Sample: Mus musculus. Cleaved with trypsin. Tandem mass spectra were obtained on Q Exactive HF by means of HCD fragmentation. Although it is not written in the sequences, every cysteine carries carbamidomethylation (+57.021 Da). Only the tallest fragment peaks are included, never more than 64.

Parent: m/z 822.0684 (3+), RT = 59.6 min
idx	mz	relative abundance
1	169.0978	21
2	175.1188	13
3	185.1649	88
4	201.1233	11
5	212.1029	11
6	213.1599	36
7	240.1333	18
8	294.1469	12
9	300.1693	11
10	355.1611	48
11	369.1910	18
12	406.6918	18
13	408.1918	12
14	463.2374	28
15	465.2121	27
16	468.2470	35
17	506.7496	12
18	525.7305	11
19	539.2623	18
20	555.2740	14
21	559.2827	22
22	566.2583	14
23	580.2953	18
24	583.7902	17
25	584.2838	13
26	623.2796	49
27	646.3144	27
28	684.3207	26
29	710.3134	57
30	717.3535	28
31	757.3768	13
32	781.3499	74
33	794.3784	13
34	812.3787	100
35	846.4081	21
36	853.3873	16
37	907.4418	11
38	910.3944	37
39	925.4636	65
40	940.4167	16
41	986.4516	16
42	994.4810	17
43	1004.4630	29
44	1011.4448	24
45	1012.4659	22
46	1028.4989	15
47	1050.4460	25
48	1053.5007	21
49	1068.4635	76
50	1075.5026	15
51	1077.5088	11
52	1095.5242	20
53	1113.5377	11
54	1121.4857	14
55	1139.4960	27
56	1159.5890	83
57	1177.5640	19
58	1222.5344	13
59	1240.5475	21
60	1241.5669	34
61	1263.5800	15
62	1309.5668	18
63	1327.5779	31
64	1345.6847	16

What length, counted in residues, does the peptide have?
The peptide has 25 residues.

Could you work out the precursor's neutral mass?
Applying (m/z − 1.00728) × 3 yields 2463.183 Da.

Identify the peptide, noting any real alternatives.
VIPAADLSEQISTAGTEASGTGNM[Oxidation]K
Est. probability: 99%

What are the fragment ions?
- 185.1649: a2+
- 213.1599: b2+
- 240.1333: internal PAA
- 294.1469: y2+
- 355.1611: internal PAAD
- 408.1918: y3+
- 465.2121: y4+
- 468.2470: internal PAADL
- 525.7305: y11-H2O++
- 555.2740: internal PAADLS
- 559.2827: y6-CH4SO+
- 566.2583: y5+
- 623.2796: y6+
- 646.3144: y7-CH4SO+
- 710.3134: y7+
- 717.3535: y8-CH4SO+
- 781.3499: y8+
- 910.3944: y9+
- 1004.4630: y11-CH4SO+
- 1011.4448: y10+
- 1050.4460: y11-H2O+
- 1068.4635: y11+
- 1075.5026: y12-CH4SO+
- 1121.4857: y12-H2O+
- 1139.4960: y12+
- 1222.5344: y13-H2O+
- 1240.5475: y13+
- 1263.5800: y14-CH4SO+
- 1309.5668: y14-H2O+
- 1327.5779: y14+

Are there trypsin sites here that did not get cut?
None.

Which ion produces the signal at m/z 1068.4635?
m/z 1068.4635 corresponds to y11+, i.e. the last 11 residues (GTEASGTGNMK), charge 1+.